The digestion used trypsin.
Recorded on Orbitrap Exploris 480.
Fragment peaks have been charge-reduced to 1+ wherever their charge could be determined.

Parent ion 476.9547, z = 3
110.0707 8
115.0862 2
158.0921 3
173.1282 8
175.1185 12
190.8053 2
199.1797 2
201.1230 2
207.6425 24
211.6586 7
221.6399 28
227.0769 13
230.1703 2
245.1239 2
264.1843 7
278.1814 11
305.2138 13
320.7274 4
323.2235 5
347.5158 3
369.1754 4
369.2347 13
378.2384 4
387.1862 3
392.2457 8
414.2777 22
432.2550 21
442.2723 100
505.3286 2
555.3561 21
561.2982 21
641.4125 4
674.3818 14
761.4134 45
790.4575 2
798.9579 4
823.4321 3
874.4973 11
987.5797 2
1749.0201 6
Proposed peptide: [TMTpro]-HLLSIEGLSR
Posterior probability: 0.99
Other possibilities: nothing close
PTMs: a TMTpro tag on the N-terminus
Formula: C57[13C]7H110N16[15N]2O18
Calculated monoisotopic mass: 1427.8421 Da
Error: +0.1 ppm
Explained intensity: 78%
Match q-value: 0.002
Neutral mass: 1427.842 Da
Order not shown by the fragments: G7-S9
Peak assignments: 175.1185 is y1+, 432.2550 is y4+, 561.2982 is y5+, 674.3818 is y6+, 761.4134 is y7+, 874.4973 is y8+, 987.5797 is y9+, 442.2723 is b1+, 221.6399 is b1++, 555.3561 is b2+, 278.1814 is b2++, 378.2384 is b4++, 158.0921 is y1-NH3+, 245.1239 is y2-NH3+, 369.2347 is b4-H2O++, 414.2777 is a1+, 173.1282 is int(LS-CO), 201.1230 is int(LS), 387.1862 is int(SIEG), 110.0707 is imm H, 305.2138 is tag ion